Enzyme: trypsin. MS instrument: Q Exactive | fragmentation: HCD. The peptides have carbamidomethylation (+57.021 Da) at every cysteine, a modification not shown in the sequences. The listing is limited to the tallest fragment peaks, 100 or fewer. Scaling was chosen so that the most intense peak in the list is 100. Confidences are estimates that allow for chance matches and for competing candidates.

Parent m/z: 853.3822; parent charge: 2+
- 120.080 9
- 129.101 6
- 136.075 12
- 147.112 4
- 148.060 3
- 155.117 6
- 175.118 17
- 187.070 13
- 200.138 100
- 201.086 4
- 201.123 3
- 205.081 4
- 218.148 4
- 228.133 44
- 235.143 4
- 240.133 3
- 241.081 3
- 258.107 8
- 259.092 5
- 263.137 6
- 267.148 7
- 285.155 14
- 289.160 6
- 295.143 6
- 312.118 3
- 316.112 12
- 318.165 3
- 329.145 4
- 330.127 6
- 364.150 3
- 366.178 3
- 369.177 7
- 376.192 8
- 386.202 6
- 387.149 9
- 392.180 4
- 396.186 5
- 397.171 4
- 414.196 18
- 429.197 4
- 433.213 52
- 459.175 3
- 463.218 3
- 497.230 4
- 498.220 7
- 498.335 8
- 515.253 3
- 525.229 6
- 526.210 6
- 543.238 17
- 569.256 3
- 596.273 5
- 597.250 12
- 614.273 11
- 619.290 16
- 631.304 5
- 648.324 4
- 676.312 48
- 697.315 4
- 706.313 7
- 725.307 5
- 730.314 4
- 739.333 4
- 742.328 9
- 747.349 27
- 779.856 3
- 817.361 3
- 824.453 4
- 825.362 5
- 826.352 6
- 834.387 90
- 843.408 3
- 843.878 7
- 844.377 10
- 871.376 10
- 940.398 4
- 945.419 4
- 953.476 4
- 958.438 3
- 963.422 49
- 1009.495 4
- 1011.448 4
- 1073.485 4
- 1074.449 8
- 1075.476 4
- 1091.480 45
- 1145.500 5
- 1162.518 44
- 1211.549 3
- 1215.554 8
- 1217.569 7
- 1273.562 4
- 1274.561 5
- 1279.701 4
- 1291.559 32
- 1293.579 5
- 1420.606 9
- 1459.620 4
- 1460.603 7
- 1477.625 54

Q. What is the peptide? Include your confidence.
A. DIGEEAQESAGWGSNR, probability 90%

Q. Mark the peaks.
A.
175.12 y1+
187.07 int GE
201.09 int EA
201.12 a2+
241.08 int EE-H2O
258.11 int QE
259.09 int EE
289.16 y2+
312.12 int EEA-H2O
316.11 int GEE
329.15 int EAQ
330.13 int EEA
376.19 y3+
387.15 int GEEA
397.17 b4-H2O+
429.20 int IGEE
433.21 y4+
526.21 b5-H2O+
597.25 b6-H2O+
619.29 y5+
676.31 y6+
725.31 b7-H2O+
747.35 y7+
817.36 y8-NH3+
834.39 y8+
945.42 y9-H2O+
963.42 y9+
1074.45 y10-NH3+
1091.48 y10+
1145.50 y11-NH3+
1162.52 y11+
1291.56 y12+
1420.61 y13+
1459.62 y14-H2O+
1460.60 y14-NH3+
1477.63 y14+

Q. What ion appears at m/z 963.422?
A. The peak at m/z 963.422 is y9+: the last 9 residues (ESAGWGSNR), charge 1+.